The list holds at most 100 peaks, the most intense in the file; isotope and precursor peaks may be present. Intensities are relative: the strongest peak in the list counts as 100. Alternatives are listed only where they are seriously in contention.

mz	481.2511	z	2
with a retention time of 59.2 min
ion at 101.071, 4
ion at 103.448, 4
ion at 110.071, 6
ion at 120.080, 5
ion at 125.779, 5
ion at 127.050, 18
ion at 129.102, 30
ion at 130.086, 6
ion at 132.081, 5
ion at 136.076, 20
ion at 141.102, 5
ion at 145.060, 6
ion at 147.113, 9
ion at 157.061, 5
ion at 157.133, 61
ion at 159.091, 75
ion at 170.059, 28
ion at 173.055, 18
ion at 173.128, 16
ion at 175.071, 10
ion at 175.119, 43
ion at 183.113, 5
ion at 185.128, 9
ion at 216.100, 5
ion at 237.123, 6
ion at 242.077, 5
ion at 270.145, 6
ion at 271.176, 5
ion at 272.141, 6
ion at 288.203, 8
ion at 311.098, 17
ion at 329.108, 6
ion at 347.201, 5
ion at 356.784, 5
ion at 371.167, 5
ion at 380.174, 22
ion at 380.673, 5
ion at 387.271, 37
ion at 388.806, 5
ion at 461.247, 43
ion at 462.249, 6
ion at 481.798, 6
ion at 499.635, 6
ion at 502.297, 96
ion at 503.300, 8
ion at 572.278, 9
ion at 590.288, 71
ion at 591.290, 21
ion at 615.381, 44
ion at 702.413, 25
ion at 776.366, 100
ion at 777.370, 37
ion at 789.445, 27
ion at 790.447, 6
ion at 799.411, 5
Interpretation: GDSSIDVIR, probability 0.99
PTMs: none
Monoisotopic mass: 960.4876 Da
Error: +0.0 ppm
Intensity explained: 32%
Cleavages seen: 7 of 8
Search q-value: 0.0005
From protein: tRNA synthetase, class II (NAMH_1683, B9L6S5)
Position in protein: 74-82
Residues whose order the peaks leave open: G1-D2
Fragment ions: 175.119 y1, 288.203 y2, 387.271 y3, 502.297 y4, 615.381 y5, 702.413 y6, 789.445 y7, 173.055 b2, 271.176 y2-NH3, 242.077 b3-H2O, 329.108 b4-H2O, 145.060 a2, 503.300 y4 M+1, 790.447 y7 M+1
Probable second peptide in the scan: ALWENTAR/2 at m/z 480.75, with 185.128 b2, 347.201 y3, 461.247 y4, 590.288 y5, 776.366 y6

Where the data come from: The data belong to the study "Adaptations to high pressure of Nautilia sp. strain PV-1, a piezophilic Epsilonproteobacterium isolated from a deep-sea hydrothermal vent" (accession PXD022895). The sample was taken from Nautilia sp. PV-1. The sample: strain: PV-1; material: cells; genome: NZ_CP026530. The proteins were cleaved with trypsin. What were the spectra measured on? Q Exactive HF.